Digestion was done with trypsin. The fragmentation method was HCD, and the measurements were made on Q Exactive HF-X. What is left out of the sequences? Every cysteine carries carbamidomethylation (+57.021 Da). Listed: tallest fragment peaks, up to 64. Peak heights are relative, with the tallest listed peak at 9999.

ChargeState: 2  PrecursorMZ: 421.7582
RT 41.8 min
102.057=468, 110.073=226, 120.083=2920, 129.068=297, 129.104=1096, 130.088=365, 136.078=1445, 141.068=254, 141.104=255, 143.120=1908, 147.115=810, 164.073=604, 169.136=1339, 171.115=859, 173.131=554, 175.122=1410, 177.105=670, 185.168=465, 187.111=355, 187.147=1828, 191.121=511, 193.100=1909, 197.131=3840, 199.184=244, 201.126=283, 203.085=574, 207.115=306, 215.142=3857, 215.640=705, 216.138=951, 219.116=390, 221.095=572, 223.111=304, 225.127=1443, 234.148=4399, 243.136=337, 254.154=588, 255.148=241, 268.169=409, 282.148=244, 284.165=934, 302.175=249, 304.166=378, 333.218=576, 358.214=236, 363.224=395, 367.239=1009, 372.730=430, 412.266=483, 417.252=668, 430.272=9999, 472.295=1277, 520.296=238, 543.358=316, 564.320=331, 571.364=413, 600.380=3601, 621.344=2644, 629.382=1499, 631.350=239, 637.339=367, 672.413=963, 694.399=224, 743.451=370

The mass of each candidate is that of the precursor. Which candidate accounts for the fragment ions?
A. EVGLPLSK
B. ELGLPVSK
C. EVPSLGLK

ELGLPVSK, option B. Matched b and y ions stand at 2 for A, 8 for B and 1 for C.

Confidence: high
Assigned peaks: 430.27 is y4, 234.15 is y2, 215.14 is a2, 197.13 is PV internal, 600.38 is y6, 225.13 is b2-H2O, 169.14 is PV-CO internal, 129.10 is y1-H2O, 367.24 is GLPV internal, 216.14 is y2-H2O, 284.17 is PVS internal, 147.12 is y1, 215.64 is y4^2, 333.22 is y3, 412.27 is y4-H2O, 102.06 is a1, 268.17 is GLP internal, 130.09 is y1-NH3, 187.11 is VS internal, 243.14 is b2, 543.36 is y5, 282.15 is b3-H2O
Apparently also in the isolation window: VATVSLPR (2+, m/z 421.77): 171.12 is b2, 175.12 is y1, 472.30 is y4, 571.36 is y5, 672.41 is y6, 743.45 is y7